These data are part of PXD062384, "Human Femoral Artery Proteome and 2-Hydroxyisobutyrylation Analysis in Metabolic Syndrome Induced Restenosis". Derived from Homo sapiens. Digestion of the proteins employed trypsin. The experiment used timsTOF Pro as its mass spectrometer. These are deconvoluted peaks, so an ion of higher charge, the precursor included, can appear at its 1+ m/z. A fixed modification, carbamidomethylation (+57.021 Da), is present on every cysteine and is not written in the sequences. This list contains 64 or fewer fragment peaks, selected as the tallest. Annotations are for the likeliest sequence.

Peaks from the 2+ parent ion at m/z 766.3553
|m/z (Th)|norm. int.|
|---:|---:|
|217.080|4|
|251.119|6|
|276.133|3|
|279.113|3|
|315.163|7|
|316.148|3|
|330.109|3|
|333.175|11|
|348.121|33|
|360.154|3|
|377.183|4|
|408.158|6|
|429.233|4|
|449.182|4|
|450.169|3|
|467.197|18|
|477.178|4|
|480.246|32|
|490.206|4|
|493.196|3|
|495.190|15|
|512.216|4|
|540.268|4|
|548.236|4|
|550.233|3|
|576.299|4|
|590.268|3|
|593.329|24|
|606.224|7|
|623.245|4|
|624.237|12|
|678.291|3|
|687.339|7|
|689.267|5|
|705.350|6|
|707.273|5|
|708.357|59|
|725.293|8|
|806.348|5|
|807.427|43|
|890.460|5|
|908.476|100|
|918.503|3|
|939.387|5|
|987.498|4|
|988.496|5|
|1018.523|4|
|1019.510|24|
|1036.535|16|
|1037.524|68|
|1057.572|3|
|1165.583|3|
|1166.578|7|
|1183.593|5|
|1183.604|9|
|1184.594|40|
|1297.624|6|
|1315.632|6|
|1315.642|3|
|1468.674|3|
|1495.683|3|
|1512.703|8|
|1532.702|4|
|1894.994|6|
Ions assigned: 333.18 y3 | 480.25 y4 | 593.33 y5 | 708.36 y6 | 807.43 y7 | 908.48 y8 | 1037.52 y9 | 1184.59 y10 | 1315.63 y11 | 217.08 b2 | 348.12 b3 | 495.19 b4 | 624.24 b5 | 725.29 b6 | 939.39 b8 | 315.16 y3-H2O | 316.15 y3-NH3 | 576.30 y5-NH3 | 890.46 y8-H2O | 1019.51 y9-H2O | 1166.58 y10-H2O | 1297.62 y11-H2O | 330.11 b3-H2O | 477.18 b4-H2O | 606.22 b5-H2O | 707.27 b6-H2O | 806.35 b7-H2O | 467.20 a4 | 408.16 int(MFQ(deam)) | 429.23 int(TVDL)
Likeliest peptide: TDMFQ(deam)TVDLFEGK (confidence 0.98)
Mods: deamidation on Q5 | Error: +3.2 ppm | Bonds covered: 9 of 12 | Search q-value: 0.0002 | Taxon: Homo sapiens | Precursor neutral mass: 1530.696 Da | Stretches of unproven order: T1-D2, E11-K13